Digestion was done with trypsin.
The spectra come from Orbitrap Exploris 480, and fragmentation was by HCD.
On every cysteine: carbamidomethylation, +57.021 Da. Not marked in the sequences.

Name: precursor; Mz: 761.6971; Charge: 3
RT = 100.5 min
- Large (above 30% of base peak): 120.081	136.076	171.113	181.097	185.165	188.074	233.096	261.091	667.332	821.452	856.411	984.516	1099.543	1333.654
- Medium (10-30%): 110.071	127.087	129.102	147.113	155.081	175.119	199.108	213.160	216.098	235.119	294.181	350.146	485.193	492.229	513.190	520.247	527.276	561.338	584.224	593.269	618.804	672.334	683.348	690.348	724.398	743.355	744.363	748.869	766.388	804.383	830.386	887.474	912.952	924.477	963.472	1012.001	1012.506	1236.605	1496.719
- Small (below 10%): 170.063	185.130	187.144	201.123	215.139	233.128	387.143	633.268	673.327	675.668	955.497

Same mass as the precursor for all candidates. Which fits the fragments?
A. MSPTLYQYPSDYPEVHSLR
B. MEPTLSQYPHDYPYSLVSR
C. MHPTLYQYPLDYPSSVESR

Answer B: MEPTLSQYPHDYPYSLVSR.

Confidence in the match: 99%
Fragment matches: 110.071 H immonium; 136.076 Y immonium; 171.113 internal-PT-CO; 175.119 y1; 181.097 internal-PT-H2O; 185.165 internal-LV-CO; 187.144 internal-TL-CO; 199.108 internal-PT; 201.123 internal-LS; 213.160 internal-LV; 215.139 internal-TL; 216.098 internal-SQ; 233.096 a2; 235.119 internal-PH; 261.091 b2; 350.146 internal-PHD; 561.338 y5; 618.804 y10++; 667.332 y11++; 690.348 internal-PTLSQY; 724.398 y6; 748.869 y12++; 804.383 y13-NH3++; 821.452 y7; 856.411 y14++; 912.952 y15++; 963.472 y16++; 984.516 y8; 1012.001 y17++; 1012.506 y17++ iso1; 1099.543 y9; 1236.605 y10; 1333.654 y11; 1496.719 y12